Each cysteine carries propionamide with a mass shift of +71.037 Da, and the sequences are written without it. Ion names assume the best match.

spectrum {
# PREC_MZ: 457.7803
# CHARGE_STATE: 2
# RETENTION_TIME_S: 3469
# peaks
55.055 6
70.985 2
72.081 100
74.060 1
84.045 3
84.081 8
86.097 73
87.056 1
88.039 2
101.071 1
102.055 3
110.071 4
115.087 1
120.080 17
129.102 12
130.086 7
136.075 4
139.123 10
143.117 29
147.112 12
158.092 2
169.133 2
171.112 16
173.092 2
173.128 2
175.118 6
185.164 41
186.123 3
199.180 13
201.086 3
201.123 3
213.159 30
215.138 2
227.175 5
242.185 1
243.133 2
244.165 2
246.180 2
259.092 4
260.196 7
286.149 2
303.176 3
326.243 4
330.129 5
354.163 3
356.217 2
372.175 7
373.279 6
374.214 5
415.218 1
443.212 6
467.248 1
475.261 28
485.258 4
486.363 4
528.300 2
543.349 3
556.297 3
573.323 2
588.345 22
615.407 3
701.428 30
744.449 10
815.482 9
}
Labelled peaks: 147.11 (y(1) +K), 260.20 (y(2) +I), 373.28 (y(3) +L), 486.36 (y(4) +I), 615.41 (y(5) +E), 744.45 (y(6) +E), 815.48 (y(7) +A), 171.11 (b(2) +VA), 129.10 (y(1)-H2O), 130.09 (y(1)-NH3), 242.19 (y(2)-H2O), 143.12 (a(2)), 173.09 (int(AE-CO)), 199.18 (int(IL-CO)), 201.09 (int(AE)), 215.14 (int(EI-CO)), 227.18 (int(IL)), 243.13 (int(EI)), 259.09 (int(EE)), 330.13 (int(AEE)), 354.16 (int(EEI-H2O)), 356.22 (int(EIL)), 372.18 (int(EEI)), 443.21 (int(AEEI)), 485.26 (int(EEIL)), 72.08 (Imm-V), 84.05 (Imm-E-H2O), 84.08 (Imm-K-NH3), 86.10 (Imm-L/I), 102.06 (Imm-E)
Leading candidate: VAEEILIK (0.99)
Chemical formula: C42H75N9O13
Calculated mass: 913.5484 Da
Mass error: -2.6 ppm
Intensity explained: 59%
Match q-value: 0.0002
Organism: Homo sapiens
Order taken from the database: none
Apparently also in the isolation window: LVIITAGAR (2+), giving 175.12 (y(1)), 213.16 (b(2)), 303.18 (y(3)), 326.24 (b(3)), 374.21 (y(4)), 475.26 (y(5)), 588.35 (y(6)), 701.43 (y(7))

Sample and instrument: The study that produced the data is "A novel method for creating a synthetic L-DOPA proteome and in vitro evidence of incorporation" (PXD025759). Source organism: Homo sapiens. Conditions of this sample: strain: SH-SY5Y; material: cell lysate tryptic digest (pooled, untreated cells); treatment: none (unconverted control digest); dose: none. Enzyme: trypsin. The mass spectrometer was Q Exactive.